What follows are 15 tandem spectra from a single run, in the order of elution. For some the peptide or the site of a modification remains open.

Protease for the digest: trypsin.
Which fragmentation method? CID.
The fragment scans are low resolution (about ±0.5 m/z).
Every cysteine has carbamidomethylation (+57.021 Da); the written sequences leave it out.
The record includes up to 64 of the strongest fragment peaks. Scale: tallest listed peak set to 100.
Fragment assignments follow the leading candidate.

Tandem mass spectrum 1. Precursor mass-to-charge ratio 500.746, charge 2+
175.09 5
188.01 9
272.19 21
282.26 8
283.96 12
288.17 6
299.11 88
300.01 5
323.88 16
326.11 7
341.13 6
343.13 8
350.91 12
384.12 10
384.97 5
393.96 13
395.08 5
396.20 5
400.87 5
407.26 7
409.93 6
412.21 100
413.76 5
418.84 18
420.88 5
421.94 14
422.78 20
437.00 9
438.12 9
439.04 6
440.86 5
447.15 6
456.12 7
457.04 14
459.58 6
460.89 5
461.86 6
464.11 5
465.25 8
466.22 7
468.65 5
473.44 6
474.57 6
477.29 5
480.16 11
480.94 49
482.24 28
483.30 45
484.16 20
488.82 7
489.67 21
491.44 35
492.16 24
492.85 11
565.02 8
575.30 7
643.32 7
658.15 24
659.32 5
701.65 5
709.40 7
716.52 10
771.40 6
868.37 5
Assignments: 326.11: y3-NH3; 341.13: b4-NH3; 343.13: y3; 421.94: y7++; 480.16: y4; 491.44: precursor-H2O++; 643.32: y5; 658.15: b6; 659.32: b6 isotope; 771.40: y6; 868.37: b8
Proposed sequence: ASAQYHPIN
Conf.: probable
Modified residues: none
Backbone bonds with an ion: 6 of 8
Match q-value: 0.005
Precursor neutral mass: 999.477 Da

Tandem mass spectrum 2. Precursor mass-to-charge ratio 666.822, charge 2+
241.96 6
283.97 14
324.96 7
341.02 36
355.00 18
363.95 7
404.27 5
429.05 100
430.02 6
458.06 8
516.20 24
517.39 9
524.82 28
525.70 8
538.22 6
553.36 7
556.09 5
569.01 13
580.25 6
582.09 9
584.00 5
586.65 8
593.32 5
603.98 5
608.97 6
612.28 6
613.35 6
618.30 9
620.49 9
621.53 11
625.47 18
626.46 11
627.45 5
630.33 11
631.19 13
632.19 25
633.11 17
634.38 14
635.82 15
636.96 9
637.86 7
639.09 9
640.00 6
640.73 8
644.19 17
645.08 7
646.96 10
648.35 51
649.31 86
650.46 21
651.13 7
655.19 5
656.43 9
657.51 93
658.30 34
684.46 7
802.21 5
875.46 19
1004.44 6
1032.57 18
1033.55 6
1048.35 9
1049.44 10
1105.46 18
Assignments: 458.06: b4; 553.36: y12++; 612.28: b6-H2O; 613.35: b6-NH3; 630.33: b6; 632.19: y7; 657.51: precursor-H2O++; 684.46: b7-NH3; 875.46: y10; 1004.44: y11; 1105.46: y12
Proposed sequence: INTEGDASAAAGQK
Conf.: uncertain
Precursor neutral mass: 1331.629 Da

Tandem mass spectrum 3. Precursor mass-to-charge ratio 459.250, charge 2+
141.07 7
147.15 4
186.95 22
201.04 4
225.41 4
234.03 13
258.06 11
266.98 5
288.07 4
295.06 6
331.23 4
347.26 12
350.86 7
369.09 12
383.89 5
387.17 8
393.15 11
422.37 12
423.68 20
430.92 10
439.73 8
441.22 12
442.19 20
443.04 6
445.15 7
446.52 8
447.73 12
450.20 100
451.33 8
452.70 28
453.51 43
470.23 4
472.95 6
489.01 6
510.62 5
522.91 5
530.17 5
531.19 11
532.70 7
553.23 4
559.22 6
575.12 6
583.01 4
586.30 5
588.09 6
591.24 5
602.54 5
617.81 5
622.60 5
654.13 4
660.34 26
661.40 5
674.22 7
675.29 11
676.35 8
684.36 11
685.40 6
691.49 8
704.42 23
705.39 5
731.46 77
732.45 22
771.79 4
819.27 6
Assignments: 147.15: y1; 186.95: b2; 234.03: y2; 258.06: b3; 347.26: y3; 369.09: b4-H2O; 387.17: b4; 430.92: y8++; 442.19: y4-H2O; 443.04: y4-H2O isotope; 450.20: precursor-H2O++; 531.19: y5; 553.23: b6-H2O; 660.34: y6; 661.40: y6 isotope; 684.36: b7; 685.40: b7 isotope; 731.46: y7; 732.45: y7 isotope
Proposed sequence: GEAEAILSK
Conf.: probable
Modified residues: none
Backbone bonds with an ion: 7 of 8
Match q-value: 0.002
Precursor neutral mass: 916.485 Da

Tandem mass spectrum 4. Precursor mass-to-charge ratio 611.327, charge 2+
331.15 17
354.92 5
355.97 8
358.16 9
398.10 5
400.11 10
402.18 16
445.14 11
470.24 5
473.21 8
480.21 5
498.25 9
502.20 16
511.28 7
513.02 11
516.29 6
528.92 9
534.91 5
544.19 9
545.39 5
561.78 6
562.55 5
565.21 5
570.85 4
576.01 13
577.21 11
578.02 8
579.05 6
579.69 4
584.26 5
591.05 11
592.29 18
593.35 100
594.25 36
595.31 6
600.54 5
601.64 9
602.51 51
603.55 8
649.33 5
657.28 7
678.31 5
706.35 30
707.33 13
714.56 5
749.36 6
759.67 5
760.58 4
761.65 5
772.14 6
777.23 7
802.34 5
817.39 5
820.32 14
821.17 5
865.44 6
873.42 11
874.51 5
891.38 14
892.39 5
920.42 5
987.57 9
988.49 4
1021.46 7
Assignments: nothing assigned
Proposed sequence: unassigned
Precursor neutral mass: 1220.639 Da

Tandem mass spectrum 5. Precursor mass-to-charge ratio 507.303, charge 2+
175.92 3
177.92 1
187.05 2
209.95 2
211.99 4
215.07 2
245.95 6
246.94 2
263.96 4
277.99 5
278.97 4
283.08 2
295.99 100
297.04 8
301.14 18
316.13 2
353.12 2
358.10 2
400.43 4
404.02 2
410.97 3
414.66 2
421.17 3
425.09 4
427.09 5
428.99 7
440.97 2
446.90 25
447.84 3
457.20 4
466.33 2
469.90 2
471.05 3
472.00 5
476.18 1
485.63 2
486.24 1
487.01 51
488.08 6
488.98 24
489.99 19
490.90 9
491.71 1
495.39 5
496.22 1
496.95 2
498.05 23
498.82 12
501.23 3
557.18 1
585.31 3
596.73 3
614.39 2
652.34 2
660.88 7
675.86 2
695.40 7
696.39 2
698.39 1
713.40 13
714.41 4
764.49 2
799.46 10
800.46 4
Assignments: 301.14: y3; 457.20: y5; 498.05: precursor-H2O++; 585.31: y6; 695.40: b7-H2O; 713.40: b7; 714.41: b7 isotope; 799.46: y8; 800.46: y8 isotope
Proposed sequence: TLTLQGVPGK
Conf.: probable
Modified residues: none
Backbone bonds with an ion: 4 of 9
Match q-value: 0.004
Precursor neutral mass: 1012.591 Da

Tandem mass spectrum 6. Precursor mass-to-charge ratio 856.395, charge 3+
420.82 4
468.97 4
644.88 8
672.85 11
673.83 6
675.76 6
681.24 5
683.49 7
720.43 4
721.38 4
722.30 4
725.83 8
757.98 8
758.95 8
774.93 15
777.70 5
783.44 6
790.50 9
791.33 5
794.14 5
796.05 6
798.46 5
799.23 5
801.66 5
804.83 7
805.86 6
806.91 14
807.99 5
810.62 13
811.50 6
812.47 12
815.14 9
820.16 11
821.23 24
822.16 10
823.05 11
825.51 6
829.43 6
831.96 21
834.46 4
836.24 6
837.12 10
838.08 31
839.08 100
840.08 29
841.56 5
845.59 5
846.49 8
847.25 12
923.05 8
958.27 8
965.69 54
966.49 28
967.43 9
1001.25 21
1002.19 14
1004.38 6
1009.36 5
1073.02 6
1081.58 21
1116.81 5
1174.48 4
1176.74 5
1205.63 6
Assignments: nothing assigned
Proposed sequence: no peptide assigned
Precursor neutral mass: 2566.163 Da

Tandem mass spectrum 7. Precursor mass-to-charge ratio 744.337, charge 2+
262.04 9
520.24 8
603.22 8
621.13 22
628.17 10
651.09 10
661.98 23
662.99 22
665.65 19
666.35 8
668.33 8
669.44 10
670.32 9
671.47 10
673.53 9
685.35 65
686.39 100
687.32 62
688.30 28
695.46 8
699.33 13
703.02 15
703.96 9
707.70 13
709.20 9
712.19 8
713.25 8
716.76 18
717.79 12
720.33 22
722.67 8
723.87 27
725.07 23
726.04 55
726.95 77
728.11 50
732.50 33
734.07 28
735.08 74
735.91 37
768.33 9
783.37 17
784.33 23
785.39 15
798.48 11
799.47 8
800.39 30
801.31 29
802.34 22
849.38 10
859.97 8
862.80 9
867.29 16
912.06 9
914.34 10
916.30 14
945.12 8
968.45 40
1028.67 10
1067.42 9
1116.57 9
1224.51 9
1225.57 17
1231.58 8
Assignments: 520.24: b5 or y4; 621.13: y5; 720.33: y6; 735.08: precursor-H2O++; 768.33: b7; 849.38: b8-H2O or y7-H2O; 867.29: y7; 968.45: y8; 1067.42: y9
Proposed sequence: EGYAVTFVTDDDR
Conf.: favoured
Precursor neutral mass: 1486.659 Da

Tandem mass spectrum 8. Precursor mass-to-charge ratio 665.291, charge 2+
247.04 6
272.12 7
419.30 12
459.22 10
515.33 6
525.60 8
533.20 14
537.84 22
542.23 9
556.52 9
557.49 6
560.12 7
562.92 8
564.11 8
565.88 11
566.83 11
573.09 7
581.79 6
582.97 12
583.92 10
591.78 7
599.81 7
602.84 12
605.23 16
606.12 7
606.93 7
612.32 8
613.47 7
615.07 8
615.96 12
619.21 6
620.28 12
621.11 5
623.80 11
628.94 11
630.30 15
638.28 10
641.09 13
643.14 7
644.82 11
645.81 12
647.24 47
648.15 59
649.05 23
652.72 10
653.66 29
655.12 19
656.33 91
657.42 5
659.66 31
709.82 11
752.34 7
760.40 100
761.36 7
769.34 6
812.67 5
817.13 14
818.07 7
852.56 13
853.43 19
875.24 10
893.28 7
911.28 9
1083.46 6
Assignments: 247.04: b2; 272.12: y2; 419.30: y3; 459.22: b4-H2O; 542.23: y9++; 560.12: b5-H2O; 599.81: y10++; 605.23: y5; 606.12: y5 isotope; 656.33: precursor-H2O++; 752.34: y6; 853.43: y7; 893.28: b8-H2O; 911.28: b8; 1083.46: y9
Proposed sequence: MDTETFGEFPR
Conf.: probable
Modified residues: none
Backbone bonds with an ion: 7 of 10
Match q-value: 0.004
Precursor neutral mass: 1328.567 Da

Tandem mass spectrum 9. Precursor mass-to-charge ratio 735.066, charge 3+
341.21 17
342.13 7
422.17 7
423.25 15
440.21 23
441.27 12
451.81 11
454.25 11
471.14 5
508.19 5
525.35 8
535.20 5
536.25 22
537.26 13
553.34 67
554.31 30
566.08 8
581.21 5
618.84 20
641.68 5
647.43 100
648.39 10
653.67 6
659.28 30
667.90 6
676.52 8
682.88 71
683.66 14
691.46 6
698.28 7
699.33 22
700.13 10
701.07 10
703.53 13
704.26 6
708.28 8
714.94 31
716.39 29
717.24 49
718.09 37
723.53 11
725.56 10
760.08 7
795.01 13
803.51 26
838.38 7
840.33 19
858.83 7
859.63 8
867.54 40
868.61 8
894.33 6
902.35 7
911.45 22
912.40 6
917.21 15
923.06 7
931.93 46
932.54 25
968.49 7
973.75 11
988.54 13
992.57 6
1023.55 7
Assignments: 451.81: y9++; 647.43: y6; 648.39: y6 isotope; 682.88: y20+++; 703.53: y14++; 704.26: y7; 760.08: y15++; 838.38: b9-NH3; 902.35: y9; 917.21: y18++; 973.75: y19++; 992.57: b10
Proposed sequence: SAVLNSLIGHPVLPTGENGATR
Conf.: favoured
Precursor neutral mass: 2202.176 Da

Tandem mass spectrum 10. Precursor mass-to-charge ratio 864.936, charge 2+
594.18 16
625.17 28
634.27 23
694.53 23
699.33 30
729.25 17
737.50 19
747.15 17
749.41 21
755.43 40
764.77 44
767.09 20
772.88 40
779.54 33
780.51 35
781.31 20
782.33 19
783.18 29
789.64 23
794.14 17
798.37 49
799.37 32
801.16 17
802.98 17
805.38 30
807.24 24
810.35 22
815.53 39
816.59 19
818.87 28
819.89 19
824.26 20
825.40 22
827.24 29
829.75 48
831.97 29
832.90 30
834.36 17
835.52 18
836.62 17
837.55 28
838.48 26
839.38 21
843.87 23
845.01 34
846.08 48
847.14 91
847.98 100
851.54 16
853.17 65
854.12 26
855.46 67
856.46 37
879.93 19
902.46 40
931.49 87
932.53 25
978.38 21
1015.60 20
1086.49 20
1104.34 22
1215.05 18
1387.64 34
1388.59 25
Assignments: 634.27: y5; 694.53: y12++; 699.33: b6; 798.37: b7; 799.37: b7 isotope; 815.53: y14++; 834.36: y7; 931.49: y8; 932.53: y8 isotope; 1387.64: y12; 1388.59: y12 isotope
Proposed sequence: VNQPEMVPSIIQDMK
Conf.: probable
Modified residues: none
Backbone bonds with an ion: 6 of 14
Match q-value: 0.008
Precursor neutral mass: 1727.857 Da

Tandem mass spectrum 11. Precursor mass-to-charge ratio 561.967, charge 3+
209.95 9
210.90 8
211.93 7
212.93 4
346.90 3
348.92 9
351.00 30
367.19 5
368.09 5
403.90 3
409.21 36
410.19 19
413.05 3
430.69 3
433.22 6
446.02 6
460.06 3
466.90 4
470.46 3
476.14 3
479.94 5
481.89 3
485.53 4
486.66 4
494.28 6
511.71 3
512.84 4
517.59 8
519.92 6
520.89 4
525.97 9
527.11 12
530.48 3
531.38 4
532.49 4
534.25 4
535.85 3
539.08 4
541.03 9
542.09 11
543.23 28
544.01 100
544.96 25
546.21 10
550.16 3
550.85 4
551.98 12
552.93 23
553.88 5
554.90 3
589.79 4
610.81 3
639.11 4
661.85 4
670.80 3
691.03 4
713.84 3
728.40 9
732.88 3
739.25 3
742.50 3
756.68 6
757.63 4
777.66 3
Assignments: nothing assigned
Proposed sequence: none found
Precursor neutral mass: 1682.879 Da

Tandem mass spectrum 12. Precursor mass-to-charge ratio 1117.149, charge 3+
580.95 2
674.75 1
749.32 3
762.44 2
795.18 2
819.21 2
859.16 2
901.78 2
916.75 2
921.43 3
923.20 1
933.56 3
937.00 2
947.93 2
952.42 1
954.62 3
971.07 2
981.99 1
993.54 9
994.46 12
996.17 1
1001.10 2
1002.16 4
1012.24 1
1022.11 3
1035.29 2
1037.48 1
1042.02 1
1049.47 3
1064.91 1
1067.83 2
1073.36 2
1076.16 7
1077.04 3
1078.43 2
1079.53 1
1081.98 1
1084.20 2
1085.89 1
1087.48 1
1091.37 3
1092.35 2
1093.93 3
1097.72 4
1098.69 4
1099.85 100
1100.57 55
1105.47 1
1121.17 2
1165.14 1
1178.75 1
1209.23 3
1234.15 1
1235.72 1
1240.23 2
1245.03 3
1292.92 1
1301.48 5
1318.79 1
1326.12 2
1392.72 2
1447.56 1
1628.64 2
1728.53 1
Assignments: 921.43: y7; 933.56: b9; 954.62: y16++; 1209.23: y20++; 1628.64: b15
Proposed sequence: YAQESAVLACDAYEGVEQDDTLGDEYYFK
Conf.: uncertain
Precursor neutral mass: 3348.425 Da

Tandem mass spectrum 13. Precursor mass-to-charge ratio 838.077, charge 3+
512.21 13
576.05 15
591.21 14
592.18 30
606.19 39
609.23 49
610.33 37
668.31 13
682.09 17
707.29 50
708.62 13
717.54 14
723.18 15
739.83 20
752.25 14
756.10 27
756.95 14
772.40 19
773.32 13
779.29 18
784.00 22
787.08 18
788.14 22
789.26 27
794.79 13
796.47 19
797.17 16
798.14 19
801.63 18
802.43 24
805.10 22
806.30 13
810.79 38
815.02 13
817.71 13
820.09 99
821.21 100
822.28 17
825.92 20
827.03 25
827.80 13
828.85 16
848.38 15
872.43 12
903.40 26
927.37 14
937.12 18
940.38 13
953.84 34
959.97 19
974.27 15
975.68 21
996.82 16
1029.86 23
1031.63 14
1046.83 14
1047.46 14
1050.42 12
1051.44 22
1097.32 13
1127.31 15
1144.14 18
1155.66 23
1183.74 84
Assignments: 606.19: y5; 707.29: y6; 903.40: b16++; 953.84: b17++; 1051.44: y9; 1183.74: b21++
Proposed sequence: IRDEEGYPAFALVNMVTGECIK
Conf.: probable
Modified residues: only the fixed ones
Backbone bonds with an ion: 4 of 21
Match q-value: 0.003
Precursor neutral mass: 2511.209 Da

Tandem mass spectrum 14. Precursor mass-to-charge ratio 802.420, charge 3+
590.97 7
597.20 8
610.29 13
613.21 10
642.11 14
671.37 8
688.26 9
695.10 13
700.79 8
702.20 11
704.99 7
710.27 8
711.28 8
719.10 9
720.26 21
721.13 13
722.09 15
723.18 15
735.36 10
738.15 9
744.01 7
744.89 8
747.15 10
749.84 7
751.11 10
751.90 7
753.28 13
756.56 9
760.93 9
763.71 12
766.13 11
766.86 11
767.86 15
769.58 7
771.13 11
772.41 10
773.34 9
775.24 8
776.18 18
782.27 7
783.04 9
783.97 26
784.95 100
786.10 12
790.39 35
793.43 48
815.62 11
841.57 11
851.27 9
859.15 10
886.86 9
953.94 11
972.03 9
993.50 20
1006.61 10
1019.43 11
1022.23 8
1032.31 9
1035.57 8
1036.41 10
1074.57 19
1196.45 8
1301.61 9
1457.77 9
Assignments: nothing assigned
Proposed sequence: unassigned
Precursor neutral mass: 2404.238 Da

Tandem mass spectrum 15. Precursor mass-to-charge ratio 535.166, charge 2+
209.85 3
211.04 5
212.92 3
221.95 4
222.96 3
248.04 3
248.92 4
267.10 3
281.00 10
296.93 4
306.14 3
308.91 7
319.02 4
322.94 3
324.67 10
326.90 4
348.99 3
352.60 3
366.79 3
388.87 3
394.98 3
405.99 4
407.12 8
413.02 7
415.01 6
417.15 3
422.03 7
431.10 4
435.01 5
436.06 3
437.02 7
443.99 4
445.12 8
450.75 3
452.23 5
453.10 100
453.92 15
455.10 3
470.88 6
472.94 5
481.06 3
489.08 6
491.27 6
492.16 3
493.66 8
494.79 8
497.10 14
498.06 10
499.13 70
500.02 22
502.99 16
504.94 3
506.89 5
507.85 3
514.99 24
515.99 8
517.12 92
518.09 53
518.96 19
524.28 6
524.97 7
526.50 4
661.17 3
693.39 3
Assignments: nothing assigned
Proposed sequence: unknown
Precursor neutral mass: 1068.317 Da